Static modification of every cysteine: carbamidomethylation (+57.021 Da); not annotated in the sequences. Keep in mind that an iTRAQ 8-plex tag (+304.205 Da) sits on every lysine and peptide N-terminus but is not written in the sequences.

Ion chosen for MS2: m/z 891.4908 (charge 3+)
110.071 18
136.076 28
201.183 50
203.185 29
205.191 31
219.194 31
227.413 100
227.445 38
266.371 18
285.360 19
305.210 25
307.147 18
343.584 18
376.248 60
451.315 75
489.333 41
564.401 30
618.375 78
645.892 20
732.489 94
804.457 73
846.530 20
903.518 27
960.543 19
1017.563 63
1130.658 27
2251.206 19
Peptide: ALEWVGGISSGGSTGYNPALK (0.99)
PTMs: only the fixed ones; Theoretical neutral mass: 2671.4431 Da; Error: +2.8 ppm; Share of listed intensity explained: 62%; Bond coverage: 12 of 20; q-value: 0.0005; Observed mass: 2671.451 Da; Order not shown by the fragments: S9-Y16, P18-A19
Explained peaks: [(451.315, "y1"), (564.401, "y2"), (732.489, "y4"), (846.530, "y5"), (376.248, "b1"), (489.333, "b2"), (618.375, "b3"), (804.457, "b4"), (903.518, "b5"), (960.543, "b6"), (1017.563, "b7"), (1130.658, "b8"), (136.076, "imm Y"), (305.210, "whole tag")]

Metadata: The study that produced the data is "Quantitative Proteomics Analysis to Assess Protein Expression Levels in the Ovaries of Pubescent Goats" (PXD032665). The sample originates from Capra hircus. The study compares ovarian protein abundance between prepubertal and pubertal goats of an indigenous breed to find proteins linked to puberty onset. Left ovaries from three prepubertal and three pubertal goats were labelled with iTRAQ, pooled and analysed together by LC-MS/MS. The enzyme used for digestion was trypsin. The experiment used Q Exactive HF as its mass spectrometer.